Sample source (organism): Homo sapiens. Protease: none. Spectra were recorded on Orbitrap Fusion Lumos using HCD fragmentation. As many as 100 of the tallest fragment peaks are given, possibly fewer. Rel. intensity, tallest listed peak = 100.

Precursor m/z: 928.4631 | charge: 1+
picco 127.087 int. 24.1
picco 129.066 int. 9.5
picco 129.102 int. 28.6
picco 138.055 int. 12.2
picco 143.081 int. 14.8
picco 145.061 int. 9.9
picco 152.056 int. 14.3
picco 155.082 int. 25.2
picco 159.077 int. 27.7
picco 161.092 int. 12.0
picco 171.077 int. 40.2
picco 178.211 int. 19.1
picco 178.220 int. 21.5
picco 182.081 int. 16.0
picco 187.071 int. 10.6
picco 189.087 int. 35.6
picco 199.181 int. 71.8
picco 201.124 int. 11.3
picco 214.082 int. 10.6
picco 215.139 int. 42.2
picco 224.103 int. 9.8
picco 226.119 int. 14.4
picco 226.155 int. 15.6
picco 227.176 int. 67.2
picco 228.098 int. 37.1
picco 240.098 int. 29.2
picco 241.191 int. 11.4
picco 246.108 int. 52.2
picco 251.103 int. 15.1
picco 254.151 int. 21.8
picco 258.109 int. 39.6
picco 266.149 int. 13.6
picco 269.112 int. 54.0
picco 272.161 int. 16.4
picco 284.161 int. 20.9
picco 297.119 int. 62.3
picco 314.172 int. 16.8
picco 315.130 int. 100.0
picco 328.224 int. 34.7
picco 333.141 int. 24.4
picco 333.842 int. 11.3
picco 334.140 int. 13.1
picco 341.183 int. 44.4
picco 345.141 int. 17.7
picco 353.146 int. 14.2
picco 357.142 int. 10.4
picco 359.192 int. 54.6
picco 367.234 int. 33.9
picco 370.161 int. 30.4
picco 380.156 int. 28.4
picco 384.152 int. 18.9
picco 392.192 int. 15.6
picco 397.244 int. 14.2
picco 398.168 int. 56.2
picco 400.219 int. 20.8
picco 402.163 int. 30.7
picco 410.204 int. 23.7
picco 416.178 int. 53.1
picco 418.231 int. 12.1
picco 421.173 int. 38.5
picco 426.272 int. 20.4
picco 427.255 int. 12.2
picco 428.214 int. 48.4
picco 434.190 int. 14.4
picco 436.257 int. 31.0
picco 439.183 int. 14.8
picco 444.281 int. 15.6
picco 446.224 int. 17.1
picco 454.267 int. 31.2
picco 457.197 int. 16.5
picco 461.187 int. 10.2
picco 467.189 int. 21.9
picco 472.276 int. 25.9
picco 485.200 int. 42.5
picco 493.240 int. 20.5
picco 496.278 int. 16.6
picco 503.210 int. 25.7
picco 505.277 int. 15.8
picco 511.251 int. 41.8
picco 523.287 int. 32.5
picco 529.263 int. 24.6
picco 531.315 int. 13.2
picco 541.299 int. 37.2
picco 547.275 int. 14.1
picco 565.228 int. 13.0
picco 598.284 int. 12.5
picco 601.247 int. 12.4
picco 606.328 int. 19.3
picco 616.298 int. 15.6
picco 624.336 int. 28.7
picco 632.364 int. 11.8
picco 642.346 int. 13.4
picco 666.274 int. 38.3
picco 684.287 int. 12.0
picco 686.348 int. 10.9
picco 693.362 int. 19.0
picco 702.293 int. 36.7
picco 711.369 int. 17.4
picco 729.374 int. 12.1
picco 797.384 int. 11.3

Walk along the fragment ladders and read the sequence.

The precursor ion (m/z 928.4631, charge 1+) has a neutral mass of 927.456 Da.

In the y series, reading runs from the C-terminus and begins at water plus a proton (19.018):
y1 182.081: +163.063 = Y
y2 269.112: +87.031 = S
y3 370.161: +101.049 = T
y4 457.197: +87.036 = S
y6 601.247: +144.050 = a gap that fits G + S (order open)
y7 702.293: +101.046 = T
The gap from the last y ion to the whole peptide (MH+) is 226.17, which corresponds to a gap consistent with L/I + L/I

Reading the b ions from the N-terminus, with a proton (1.007) as the start:
b2 227.176: +226.169 = a gap consistent with L/I + L/I
b3 328.224: +101.048 = T
b5 472.276: +144.052 = a gap that fits G + S (order open)

What the steps support is [226.169]T[144.052]STSY; they leave the rest open.

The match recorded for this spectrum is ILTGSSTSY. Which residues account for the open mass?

226.169 = IL (calculated 226.168)
144.052 = GS (calculated 144.053)
Total: 927.455 Da calculated, 927.456 Da from the precursor.

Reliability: 99%
Peak labels: 182.081 (y1), 199.181 (a2), 227.176 (b2), 228.098 (int(TGS-H2O)), 246.108 (int(TGS)), 251.103 (y2-H2O), 254.151 (int(LTG-H2O)), 269.112 (y2), 272.161 (int(LTG)), 328.224 (b3), 333.141 (int(TGSS)), 359.192 (int(LTGS)), 367.234 (b4-H2O), 370.161 (y3), 439.183 (y4-H2O), 444.281 (a5), 454.267 (b5-H2O), 457.197 (y4), 472.276 (b5), 541.299 (b6-H2O), 601.247 (y6), 642.346 (b7-H2O), 684.287 (y7-H2O), 702.293 (y7), 729.374 (b8-H2O)